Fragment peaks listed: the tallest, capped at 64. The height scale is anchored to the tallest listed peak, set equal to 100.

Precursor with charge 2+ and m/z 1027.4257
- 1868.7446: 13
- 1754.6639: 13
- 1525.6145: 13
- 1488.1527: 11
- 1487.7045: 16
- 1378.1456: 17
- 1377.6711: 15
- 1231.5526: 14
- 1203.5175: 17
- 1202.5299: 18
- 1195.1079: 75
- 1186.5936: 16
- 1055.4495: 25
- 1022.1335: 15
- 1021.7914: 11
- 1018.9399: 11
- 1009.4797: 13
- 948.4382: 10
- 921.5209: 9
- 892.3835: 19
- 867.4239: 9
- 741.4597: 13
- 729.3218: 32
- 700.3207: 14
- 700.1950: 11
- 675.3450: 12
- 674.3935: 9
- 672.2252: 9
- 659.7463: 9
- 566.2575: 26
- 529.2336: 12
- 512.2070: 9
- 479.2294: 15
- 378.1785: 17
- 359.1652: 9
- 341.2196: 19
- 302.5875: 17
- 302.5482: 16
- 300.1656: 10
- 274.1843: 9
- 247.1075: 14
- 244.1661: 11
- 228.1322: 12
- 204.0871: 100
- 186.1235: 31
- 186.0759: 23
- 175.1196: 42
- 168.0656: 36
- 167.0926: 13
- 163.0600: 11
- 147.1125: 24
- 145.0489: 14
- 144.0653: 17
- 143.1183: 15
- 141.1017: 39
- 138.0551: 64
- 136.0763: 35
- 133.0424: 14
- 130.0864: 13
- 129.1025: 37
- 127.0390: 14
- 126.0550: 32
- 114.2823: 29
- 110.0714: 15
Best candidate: (+57.02)-KNNDC(+57.02)YFYYYSTC(+57.02)AK (prob. 0.85)
Modifications: carbamidomethylation on the N-terminus, carbamidomethylation on C5 and carbamidomethylation on C13; Calculated monoisotopic mass: 2052.8346 Da; Error: +1.1 ppm; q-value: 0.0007; From protein: C3H1-type domain-containing protein (GEV33_011358, A0A8J6HBZ5); Species: Tenebrio molitor; Precursor neutral mass: 2052.837 Da; Stretches of unproven order: N3-D4, C5-Y6, C13-A14
Identified fragments: 147.1125 -> y1+; 378.1785 -> y3+; 479.2294 -> y4+; 566.2575 -> y5+; 729.3218 -> y6+; 892.3835 -> y7+; 1055.4495 -> y8+; 1202.5299 -> y9+; 1525.6145 -> y11+; 1754.6639 -> y13+; 1868.7446 -> y14+; 186.1235 -> b1+; 300.1656 -> b2+; 529.2336 -> b4+; 129.1025 -> y1-H2O+; 130.0864 -> y1-NH3+; 512.2070 -> b4-NH3+; 133.0424 -> immonium C(cam); 136.0763 -> immonium Y

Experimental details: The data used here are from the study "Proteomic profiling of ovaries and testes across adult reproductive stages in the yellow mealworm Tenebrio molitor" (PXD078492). Taxon: Tenebrio molitor. Conditions of this sample: material: ovary; time: 1 days post-eclosion. Peptides were produced with trypsin as the protease. Acquisition details: instrument Q Exactive HF, fragmentation HCD.